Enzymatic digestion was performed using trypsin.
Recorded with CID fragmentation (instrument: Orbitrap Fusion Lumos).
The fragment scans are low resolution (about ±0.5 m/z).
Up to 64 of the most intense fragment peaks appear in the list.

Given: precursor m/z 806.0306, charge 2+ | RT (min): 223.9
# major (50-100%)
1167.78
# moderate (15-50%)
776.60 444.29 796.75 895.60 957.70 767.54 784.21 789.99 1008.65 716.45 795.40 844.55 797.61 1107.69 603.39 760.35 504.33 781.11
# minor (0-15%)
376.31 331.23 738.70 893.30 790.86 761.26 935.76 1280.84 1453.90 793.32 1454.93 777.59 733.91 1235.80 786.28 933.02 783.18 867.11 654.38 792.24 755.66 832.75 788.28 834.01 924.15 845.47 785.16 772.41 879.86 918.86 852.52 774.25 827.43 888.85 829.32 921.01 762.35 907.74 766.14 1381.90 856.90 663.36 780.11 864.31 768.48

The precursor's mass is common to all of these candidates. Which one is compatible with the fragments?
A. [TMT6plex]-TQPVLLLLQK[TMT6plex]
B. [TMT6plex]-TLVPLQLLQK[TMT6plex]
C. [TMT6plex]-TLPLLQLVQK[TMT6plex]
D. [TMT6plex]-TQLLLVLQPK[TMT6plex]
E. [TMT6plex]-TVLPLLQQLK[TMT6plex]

C

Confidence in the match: very strong, 99%
Fragment ions: {"331.23": "b(1)", "376.31": "y(1)", "444.29": "b(2)", "504.33": "y(2)", "603.39": "y(3)", "654.38": "b(4)", "716.45": "y(4)", "767.54": "b(5)", "768.48": "b(5) isotope", "796.75": "prec-H2O(2+)", "844.55": "y(5)", "845.47": "y(5) isotope", "895.60": "b(6)", "957.70": "y(6)", "1008.65": "b(7)", "1107.69": "b(8)", "1167.78": "y(8)", "1235.80": "b(9)", "1280.84": "y(9)"}